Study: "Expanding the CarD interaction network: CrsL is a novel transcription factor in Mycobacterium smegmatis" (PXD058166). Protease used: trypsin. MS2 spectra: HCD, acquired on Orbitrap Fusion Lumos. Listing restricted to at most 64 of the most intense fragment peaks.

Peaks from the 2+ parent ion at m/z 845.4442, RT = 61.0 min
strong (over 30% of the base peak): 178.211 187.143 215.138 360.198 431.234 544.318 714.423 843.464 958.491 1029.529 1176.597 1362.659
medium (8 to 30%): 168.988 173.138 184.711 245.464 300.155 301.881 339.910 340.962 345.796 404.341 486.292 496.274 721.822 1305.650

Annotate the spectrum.
y3 +GQR at 360.198 | y4 +A at 431.234 | y5 +L at 544.318 | y7 +GL at 714.423 | y8 +E at 843.464 | y9 +D at 958.491 | y10 +A at 1029.529 | y11 +F at 1176.597 | y12 +E at 1305.650 | y13 +G at 1362.659 | b2 +TL at 215.138 | b5-H2O at 496.274 | a2 at 187.143 | internal LGE at 300.155

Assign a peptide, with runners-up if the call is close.
1. TLLGEFADEGLLAGQR: 99%

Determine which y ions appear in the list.
y3, y4, y5, y7, y8, y9, y10, y11, y12 and y13.

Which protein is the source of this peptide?
NAD dependent epimerase/dehydratase (MSMEI_4183, I7FGV5), residues 256 to 271.